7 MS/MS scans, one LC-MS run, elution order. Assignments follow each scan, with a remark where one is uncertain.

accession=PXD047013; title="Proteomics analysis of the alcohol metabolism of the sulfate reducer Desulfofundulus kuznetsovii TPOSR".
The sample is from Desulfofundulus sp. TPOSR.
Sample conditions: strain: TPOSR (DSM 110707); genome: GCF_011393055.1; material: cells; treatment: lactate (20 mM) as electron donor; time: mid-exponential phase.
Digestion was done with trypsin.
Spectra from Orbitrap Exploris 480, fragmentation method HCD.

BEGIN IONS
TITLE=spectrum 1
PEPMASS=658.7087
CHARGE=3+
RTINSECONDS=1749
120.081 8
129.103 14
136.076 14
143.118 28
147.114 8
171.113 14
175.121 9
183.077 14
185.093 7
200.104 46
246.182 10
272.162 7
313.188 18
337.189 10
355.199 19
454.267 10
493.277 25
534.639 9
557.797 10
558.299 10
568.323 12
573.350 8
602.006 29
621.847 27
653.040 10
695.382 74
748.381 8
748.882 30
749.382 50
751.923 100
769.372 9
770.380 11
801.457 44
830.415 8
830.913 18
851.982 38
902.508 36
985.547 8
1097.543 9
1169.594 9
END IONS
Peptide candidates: none found

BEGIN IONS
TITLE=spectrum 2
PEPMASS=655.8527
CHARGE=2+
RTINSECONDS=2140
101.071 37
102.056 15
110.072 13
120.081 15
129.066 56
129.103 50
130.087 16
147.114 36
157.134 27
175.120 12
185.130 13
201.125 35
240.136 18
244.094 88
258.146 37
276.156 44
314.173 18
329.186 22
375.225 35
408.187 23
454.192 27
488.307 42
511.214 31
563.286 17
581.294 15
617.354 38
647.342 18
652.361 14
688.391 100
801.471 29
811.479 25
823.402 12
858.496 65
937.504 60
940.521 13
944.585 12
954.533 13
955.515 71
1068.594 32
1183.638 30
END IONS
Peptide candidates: no peptide assigned

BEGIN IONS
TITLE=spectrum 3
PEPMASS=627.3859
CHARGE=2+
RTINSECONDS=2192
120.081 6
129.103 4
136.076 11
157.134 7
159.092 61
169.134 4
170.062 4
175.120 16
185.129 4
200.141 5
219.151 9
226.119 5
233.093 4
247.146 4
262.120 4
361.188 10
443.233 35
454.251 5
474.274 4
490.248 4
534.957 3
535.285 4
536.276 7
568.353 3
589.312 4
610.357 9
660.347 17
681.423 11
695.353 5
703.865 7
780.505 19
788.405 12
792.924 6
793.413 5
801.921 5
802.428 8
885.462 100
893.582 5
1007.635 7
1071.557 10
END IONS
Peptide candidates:
1. KPVIKDVLEGR, 0.35
Ions assigned:
mz,ion
175.120,y1
361.188,y3
474.274,y4
681.423,b6
780.505,b7
893.582,b8

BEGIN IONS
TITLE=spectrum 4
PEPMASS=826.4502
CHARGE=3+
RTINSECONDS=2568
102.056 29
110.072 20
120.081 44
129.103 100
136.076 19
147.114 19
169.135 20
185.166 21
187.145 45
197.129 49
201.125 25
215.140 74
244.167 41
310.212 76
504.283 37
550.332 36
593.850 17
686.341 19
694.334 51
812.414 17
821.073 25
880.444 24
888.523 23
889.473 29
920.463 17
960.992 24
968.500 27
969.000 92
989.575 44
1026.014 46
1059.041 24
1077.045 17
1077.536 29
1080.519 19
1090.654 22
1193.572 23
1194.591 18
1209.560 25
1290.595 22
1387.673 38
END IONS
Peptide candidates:
1. ITLVNPPKINPP[Oxidation]FDEFFFTPK, 0.25
Ions assigned:
mz,ion
102.056,imm(E)
120.081,imm(F)
129.103,y1-18
147.114,y1
187.145,a2
197.129,b2-18
215.140,b2
244.167,y2
310.212,b3-18
694.334,y11^2
920.463,y15^2
969.000,y16^2
1026.014,y17^2
1090.654,b10
1290.595,y10
1387.673,y11

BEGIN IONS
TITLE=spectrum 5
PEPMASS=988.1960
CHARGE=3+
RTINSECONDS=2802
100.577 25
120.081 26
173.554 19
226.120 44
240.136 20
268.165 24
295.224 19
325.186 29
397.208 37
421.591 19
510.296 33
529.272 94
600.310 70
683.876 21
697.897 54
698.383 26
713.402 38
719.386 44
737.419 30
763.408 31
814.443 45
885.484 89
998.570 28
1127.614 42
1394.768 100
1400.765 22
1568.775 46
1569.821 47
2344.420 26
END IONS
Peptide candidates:
1. PQVLAEVSKDLGEAMPGLEIATIAPEQR, 0.90
Molecular formula: C129H216N34O43S
Ions assigned:
mz,ion
226.120,b2
268.165,int. PGL
325.186,b3
397.208,int. PGLE
510.296,int. PGLEI
529.272,y4
600.310,y5
683.876,b13^2
697.897,y13^2
713.402,y6
719.386,b14^2
737.419,b7
763.408,y14^2
814.443,y7
885.484,y8
998.570,y9
1127.614,y10
1394.768,y13
1568.775,b15

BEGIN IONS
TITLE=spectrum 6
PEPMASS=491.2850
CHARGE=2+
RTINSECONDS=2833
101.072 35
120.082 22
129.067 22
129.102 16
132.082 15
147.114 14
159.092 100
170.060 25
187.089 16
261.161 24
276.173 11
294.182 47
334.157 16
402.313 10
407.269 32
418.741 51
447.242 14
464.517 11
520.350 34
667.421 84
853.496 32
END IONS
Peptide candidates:
1. GAWFLLFK, 0.99
Molecular formula: C52H72N10O9
Ions assigned:
mz,ion
101.072,a2
120.082,imm(F)
129.067,b2
129.102,y1-18
147.114,y1
159.092,imm(W)
261.161,int. FL
276.173,y2-18
294.182,y2
334.157,int. WF
407.269,y3
418.741,y6-17^2
447.242,int. WFL
520.350,y4
667.421,y5
853.496,y6

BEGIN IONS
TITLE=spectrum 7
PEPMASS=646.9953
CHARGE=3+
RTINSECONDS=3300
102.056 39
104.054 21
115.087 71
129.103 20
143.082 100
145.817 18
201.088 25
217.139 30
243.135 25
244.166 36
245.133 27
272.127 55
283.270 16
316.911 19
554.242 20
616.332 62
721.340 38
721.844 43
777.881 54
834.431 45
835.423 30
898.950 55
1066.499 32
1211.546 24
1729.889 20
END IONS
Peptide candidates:
1. AAELLMLMAEDLGVDTPK with a sodium ion in place of a proton (+21.982 Da) (unlocalised), 0.40
Ions assigned:
mz,ion
102.056,imm(E)
104.054,imm(M)
115.087,a2
129.103,y1-18
143.082,b2
201.088,int. AE
217.139,int. LM-28
243.135,int. EL
244.166,y2
245.133,int. LM
272.127,b3
616.332,y6
721.340,y13^2
721.844,y13^2 M+1
777.881,y14^2
834.431,y15^2
898.950,y16^2
1066.499,y10